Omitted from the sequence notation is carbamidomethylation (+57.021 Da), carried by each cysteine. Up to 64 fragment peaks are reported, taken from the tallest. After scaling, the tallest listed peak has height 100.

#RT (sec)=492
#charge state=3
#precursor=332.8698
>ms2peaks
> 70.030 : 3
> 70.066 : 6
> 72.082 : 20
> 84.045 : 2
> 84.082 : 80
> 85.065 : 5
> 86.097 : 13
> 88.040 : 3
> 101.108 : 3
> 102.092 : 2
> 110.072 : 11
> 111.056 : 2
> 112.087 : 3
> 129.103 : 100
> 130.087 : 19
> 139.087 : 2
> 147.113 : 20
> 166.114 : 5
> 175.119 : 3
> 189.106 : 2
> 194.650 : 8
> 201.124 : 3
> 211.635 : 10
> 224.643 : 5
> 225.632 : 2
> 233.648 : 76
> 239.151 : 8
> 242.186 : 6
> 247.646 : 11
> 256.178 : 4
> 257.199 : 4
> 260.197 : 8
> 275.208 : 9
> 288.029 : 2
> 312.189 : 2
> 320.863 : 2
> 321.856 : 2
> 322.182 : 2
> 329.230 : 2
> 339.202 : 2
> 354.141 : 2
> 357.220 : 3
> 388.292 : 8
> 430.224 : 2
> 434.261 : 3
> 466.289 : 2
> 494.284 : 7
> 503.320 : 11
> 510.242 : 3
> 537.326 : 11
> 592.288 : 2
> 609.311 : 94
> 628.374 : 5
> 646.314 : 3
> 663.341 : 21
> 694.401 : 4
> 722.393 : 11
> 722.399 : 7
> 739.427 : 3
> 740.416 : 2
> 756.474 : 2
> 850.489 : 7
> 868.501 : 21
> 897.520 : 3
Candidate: VRTHDLKK
How sure: firm, 99%
Modified residues: none
Calculated monoisotopic mass: 995.5876 Da
Precursor error: -0.0 ppm
Cleavages seen: 6 of 7
Identified fragments: 147.113 y1, 275.208 y2, 388.292 y3, 194.650 y3++, 503.320 y4, 897.520 y7, 256.178 b2, 494.284 b4, 247.646 b4++, 609.311 b5, 722.393 b6, 850.489 b7, 129.103 y1-H2O, 130.087 y1-NH3, 257.199 y2-H2O, 239.151 b2-NH3, 592.288 b5-NH3, 329.230 a3, 466.289 a4, 694.401 a6, 354.141 int THD, 510.242 int RTHD, 72.082 imm(V), 84.082 imm(K-NH3), 86.097 imm(L/I), 88.040 imm(D), 101.108 imm(K), 110.072 imm(H), 112.087 imm(R-NH3)

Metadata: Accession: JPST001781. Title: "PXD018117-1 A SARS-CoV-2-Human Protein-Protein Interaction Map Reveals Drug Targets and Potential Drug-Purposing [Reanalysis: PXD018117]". The protease used was trypsin. Instrument = Q Exactive Plus.